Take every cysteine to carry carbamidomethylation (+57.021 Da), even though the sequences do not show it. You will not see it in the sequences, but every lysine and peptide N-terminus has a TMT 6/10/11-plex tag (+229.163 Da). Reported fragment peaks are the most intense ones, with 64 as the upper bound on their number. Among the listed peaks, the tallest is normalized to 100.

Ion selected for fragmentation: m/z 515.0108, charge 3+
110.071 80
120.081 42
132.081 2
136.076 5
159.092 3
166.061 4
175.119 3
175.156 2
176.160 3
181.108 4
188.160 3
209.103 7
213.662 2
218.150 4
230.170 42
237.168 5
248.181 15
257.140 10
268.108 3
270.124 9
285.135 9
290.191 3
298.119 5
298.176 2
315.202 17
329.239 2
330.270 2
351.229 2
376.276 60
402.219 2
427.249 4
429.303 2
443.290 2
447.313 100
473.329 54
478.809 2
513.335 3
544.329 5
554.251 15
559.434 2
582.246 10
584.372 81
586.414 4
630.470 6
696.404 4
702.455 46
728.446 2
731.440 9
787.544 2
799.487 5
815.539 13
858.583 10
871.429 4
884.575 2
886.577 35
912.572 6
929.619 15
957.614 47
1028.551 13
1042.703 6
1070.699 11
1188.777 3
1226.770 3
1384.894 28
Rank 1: KDLAAIPK
Probability: 50%
Competing matches: KDLAALPK (confidence 50%)
The I/L forms fit the peaks equally well.
Neutral mass: 1542.011 Da
Peak labels for the leading candidate:
376.28 → y1+ +K
473.33 → y2+ +P
237.17 → y2++
586.41 → y3+ +I
702.46 → b2+ +KD
815.54 → b3+ +L
886.58 → b4+ +A
957.61 → b5+ +A
1070.70 → b6+ +I
559.43 → a1+
787.54 → a3+
858.58 → a4+
929.62 → a5+
1042.70 → a6+
230.17 → tag ion

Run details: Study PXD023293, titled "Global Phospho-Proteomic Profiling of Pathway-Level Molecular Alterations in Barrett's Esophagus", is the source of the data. The sample is from Homo sapiens. Experimental condition: material: esophageal biopsy; multiplexed: Barrett's esophagus, paired adjacent normal and non-Barrett's control biopsies. Proteins were digested with trypsin. Mass spectrometer used: Q Exactive HF-X. Peaks come from MaxQuant's processed lists, in which most multiply charged fragments are given as 1+.